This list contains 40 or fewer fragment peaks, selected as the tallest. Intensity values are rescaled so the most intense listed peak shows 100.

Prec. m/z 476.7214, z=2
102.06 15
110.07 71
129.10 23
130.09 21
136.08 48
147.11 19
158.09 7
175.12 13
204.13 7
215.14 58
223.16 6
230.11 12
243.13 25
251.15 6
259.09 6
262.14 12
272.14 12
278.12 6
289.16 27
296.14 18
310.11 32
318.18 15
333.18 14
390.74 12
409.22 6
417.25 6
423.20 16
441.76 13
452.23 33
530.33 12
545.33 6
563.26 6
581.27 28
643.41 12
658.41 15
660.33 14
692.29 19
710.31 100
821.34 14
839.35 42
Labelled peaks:
mz,ion
175.12,y1 +R
289.16,y3 +GG
452.23,y4 +Y
581.27,y5 +E
710.31,y6 +E
839.35,y7 +E
243.13,b2 +LE
158.09,y1-NH3
272.14,y3-NH3
563.26,y5-H2O
692.29,y6-H2O
821.34,y7-H2O
215.14,a2
259.09,internal EE
102.06,immonium E
136.08,immonium Y
Possible peptides:
#1 LEEEYGGR (99%)
Mods: none; Formula: C40H61N11O16; Calculated mass: 951.4298 Da; Intensity explained: 55%; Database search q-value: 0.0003; From protein: Serine/threonine protein kinase PrkA (prkA, A0A9Q3LHZ1); Taxon: Bacillus amyloliquefaciens; Residues whose order the peaks leave open: none
Probable co-eluting peptide: ASHILVADK [z=2] - y1 147.11, y2 262.14, b3 296.14, y3 333.18, b4 409.22, y5 545.33, y6 658.41

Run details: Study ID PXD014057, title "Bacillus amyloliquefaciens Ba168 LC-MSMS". Source species: Bacillus amyloliquefaciens. Shotgun proteomic profiling of the secreted proteins of the biocontrol strain Bacillus amyloliquefaciens Ba168 to identify antimicrobial proteins active against apple blue mold (Penicillium expansum). A single culture supernatant protein sample was analysed; no comparative groups. Sample details: strain: Ba168 (CGMCC 6462); material: culture supernatant proteins; medium: inorganic nitrogen medium (glucose, ammonium sulfate); time: 72 h; extract: ammonium sulfate precipitate, tryptic digest. Cleaved with trypsin. What were the spectra measured on? Q Exactive.